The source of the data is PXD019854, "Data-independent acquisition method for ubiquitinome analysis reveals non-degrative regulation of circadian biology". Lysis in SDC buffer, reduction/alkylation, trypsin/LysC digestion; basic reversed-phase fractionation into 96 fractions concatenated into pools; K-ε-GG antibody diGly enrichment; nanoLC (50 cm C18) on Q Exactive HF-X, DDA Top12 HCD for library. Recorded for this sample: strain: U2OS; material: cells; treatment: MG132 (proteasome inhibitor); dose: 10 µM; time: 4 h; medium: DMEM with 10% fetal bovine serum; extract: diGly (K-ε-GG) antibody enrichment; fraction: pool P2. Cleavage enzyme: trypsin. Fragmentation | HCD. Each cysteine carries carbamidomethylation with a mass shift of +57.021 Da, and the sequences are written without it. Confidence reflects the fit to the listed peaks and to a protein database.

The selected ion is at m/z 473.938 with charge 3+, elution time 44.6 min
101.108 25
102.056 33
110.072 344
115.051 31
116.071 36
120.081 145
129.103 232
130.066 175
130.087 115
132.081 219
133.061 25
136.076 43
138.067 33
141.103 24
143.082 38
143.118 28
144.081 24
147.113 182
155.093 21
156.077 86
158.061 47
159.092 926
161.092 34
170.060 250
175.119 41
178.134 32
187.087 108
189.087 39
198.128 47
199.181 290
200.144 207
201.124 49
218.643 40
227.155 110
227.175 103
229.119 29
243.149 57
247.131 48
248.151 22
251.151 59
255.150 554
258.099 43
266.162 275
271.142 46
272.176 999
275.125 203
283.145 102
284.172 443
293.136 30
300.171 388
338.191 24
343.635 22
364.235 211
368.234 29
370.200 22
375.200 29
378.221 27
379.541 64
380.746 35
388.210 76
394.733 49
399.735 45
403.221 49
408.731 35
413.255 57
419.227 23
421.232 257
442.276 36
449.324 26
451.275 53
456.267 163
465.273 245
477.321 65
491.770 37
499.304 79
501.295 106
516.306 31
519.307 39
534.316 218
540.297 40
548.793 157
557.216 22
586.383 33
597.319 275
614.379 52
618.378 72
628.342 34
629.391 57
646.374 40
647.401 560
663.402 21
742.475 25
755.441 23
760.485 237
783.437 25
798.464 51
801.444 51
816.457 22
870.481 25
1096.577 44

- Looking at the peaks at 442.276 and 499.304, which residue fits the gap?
  Taking the difference yields 57.028, in agreement with glycine (G), residue mass 57.021.

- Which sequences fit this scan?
  ILPPEK(gg)EGGLPR 99%

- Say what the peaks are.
  199.181 = a2; 597.319 = y10^2+; 548.793 = y9^2+; 227.175 = b2; 499.304 = y5; 1096.577 = y9; 175.119 = y1; 442.276 = y4; 628.342 = y6; 102.056 = immonium E; 368.234 = y3-NH3; 870.481 = y7

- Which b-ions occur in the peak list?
  b2.

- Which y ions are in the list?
  y1, y4, y5, y6, y7, y9 and y10.

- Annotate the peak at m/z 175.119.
  m/z: 175.119 | Ion: y1 | Description: the last residue (R), charge 1+